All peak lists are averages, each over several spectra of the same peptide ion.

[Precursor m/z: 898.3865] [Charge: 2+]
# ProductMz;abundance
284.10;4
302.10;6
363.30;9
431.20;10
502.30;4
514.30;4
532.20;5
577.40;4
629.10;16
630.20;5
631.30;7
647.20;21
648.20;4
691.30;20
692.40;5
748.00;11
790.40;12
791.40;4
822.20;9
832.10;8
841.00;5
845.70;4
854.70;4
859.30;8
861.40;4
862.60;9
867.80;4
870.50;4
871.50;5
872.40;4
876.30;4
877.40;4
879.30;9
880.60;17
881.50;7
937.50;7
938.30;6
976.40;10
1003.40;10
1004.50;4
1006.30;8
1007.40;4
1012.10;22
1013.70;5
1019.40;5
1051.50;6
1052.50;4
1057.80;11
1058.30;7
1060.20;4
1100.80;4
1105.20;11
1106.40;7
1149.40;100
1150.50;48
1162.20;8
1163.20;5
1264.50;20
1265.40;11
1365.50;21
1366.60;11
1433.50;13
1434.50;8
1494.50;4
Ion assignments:
363.30  y3 +SEK
577.40  y5 +DV
691.30  y6 +N
790.40  y7 +V
937.50  y8 +F
1149.40  y10 +PD
1264.50  y11 +D
1365.50  y12 +T
1494.50  y13 +E
748.00  y13++
302.10  b2 +DW
431.20  b3 +E
532.20  b4 +T
647.20  b5 +D
859.30  b7 +PD
1006.30  b8 +F
1105.20  b9 +V
1433.50  b12 +NDV
284.10  b2-H2O
514.30  b4-H2O
629.10  b5-H2O
630.20  b5-H2O iso1
648.20  b5 iso1
692.40  y6 iso1
791.40  y7 iso1
1007.40  b8 iso1
1150.50  y10 iso1
1265.40  y11 iso1
1366.60  y12 iso1
1434.50  b12 iso1
Assignment: DWETDPDFVNDVSEK
Probability: 99%
Modifications: none
Elemental formula: C78H110N18O31
Protein: Src substrate cortactin (Cttn, Q66HL2)
Position in protein: 21-35
Residues the ladder does not order: D1-W2, P6-D7, D11-V12, S13-K15

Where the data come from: This sample is of Rattus norvegicus origin. These are CID spectra. Fragment tolerance: 0.5 m/z.